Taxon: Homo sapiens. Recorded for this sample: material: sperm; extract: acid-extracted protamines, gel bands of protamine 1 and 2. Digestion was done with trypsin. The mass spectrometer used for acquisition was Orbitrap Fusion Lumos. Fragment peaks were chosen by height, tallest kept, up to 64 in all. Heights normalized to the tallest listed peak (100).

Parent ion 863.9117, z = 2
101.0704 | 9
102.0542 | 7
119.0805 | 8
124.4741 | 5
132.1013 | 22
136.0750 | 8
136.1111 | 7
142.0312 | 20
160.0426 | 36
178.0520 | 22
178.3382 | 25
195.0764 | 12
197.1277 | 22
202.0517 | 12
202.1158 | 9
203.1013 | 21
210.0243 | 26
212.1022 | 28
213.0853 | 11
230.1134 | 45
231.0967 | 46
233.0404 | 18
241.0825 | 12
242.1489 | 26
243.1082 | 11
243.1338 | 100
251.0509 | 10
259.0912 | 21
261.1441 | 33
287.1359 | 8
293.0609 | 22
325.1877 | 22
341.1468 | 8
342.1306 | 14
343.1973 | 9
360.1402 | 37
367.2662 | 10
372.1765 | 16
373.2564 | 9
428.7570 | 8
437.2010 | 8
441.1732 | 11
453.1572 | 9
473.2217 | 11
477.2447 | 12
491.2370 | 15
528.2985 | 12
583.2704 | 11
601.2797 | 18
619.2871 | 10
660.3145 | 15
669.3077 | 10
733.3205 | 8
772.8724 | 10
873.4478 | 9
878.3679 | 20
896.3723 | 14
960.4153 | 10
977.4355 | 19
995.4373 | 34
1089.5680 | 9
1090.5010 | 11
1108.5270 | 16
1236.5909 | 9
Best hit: TQGGSQSSYVLQTEEL
Conf.: very strong
Modified residues: none | Molecular formula: C72H115N19O30 | Theoretical neutral mass: 1725.8057 Da | Intensity explained: 64% | Bonds covered: 9 of 15 | Protein match: Semenogelin-2 (SEMG2, Q02383) | Termini: one end was not made by the enzyme
Annotated peaks:
y2-H2O+	243.1338
TE internal	231.0967
b2+	230.1134
TEE internal	360.1402
b10+	995.4373
y2+	261.1441
b2-H2O+	212.1022
LQ internal	242.1489
LQT-H2O internal	325.1877
y1+	132.1013
TE-CO internal	203.1013
EE internal	259.0912
b9-H2O+	878.3679
b10-H2O+	977.4355
y5-H2O+	601.2797
y3-H2O+	372.1765
b11+	1108.5270
y4+	491.2370
TEE-H2O internal	342.1306
b9+	896.3723
EE-H2O internal	241.0825
b2-NH3+	213.0853
y4-H2O+	473.2217
b11-H2O+	1090.5010
QGG internal	243.1082
y5+	619.2871
immonium Q	101.0704
a2+	202.1158
LQT internal	343.1973
b12+	1236.5909
SSYV internal	437.2010
immonium Y	136.0750
b8+	733.3205
b3+	287.1359
immonium E	102.0542